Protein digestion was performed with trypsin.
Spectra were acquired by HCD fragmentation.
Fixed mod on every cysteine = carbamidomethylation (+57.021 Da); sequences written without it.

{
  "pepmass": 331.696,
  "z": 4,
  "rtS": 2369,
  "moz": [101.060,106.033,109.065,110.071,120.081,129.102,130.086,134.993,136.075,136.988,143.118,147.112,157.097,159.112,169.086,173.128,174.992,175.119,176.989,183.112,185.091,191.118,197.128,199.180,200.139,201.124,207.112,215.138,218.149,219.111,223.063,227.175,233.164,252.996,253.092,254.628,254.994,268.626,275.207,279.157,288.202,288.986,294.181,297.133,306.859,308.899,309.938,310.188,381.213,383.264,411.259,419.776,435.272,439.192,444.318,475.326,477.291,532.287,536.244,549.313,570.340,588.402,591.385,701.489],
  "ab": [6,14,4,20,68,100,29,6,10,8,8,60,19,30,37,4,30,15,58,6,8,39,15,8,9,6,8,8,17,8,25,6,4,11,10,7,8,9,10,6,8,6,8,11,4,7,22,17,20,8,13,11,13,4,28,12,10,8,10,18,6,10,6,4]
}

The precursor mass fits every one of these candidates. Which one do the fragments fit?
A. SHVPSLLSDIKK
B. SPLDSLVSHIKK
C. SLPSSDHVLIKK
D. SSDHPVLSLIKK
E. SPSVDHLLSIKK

Answer: E

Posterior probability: 99%
Assigned peaks: 110.07 = imm. H, 129.10 = y1-H2O, 130.09 = y1-NH3, 147.11 = y1, 157.10 = a2, 159.11 = y4+++, 185.09 = b2, 275.21 = y2, 309.94 = y11++++, 310.19 = y11++++ M+1, 419.78 = y7++, 439.19 = int SVDH, 475.33 = y4, 477.29 = y8++, 536.24 = int PSVDH, 570.34 = y10++, 588.40 = y5, 701.49 = y6